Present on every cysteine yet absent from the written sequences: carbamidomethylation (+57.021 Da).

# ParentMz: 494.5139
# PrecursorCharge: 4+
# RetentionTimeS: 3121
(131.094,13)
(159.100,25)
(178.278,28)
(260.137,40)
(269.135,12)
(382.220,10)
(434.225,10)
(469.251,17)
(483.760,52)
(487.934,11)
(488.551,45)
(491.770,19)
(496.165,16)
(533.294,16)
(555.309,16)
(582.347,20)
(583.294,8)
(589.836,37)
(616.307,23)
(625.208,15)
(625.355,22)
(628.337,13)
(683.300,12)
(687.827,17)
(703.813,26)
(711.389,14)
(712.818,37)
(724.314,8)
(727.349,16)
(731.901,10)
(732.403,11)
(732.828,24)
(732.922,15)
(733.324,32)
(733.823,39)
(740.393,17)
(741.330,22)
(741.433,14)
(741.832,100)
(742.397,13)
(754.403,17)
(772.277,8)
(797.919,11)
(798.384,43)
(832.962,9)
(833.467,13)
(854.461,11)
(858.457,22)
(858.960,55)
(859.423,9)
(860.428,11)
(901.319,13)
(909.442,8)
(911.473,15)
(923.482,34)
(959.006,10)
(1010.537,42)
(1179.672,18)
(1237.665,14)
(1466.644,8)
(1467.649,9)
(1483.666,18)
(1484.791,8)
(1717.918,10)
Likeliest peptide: HNLSNGSALVVQEPPREK
Estimated probability: 0.99
Modified residues: none
Mass error: -0.9 ppm
Share of listed intensity explained: 42%
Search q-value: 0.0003
Protein match: Short transient receptor potential channel 4 (Trpc4, Q9QUQ5)
Position in protein: 811-828
Organism: Mus musculus
Observed mass: 1974.026 Da
Stretches of unproven order: H1-N2, G6-S7, E13-R16
Peak annotations:
c16++ 858.960
z8++ 483.760
c8 798.384
c10 1010.537
z2 260.137
z10++ 589.836
c17++ 923.482
z11++ 625.355
z10+H 1179.672
z6+H 740.393
z14++ 754.403
c4 469.251
z9++ 533.294
c7 727.349
c11++ 555.309
c9 911.473
c12 1237.665
z1 131.094
c2 269.135
z16++ 854.461
z15++ 797.919
c3 382.220
z7++ 434.225
c5 583.294

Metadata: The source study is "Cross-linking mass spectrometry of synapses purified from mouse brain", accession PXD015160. The biological material was derived from Mus musculus. Conditions of this sample: material: hippocampal synaptosomes; treatment: DSSO cross-linking. Protease for the digest: trypsin. Mass spectrometer: LTQ Orbitrap. Fragmentation method: ETD.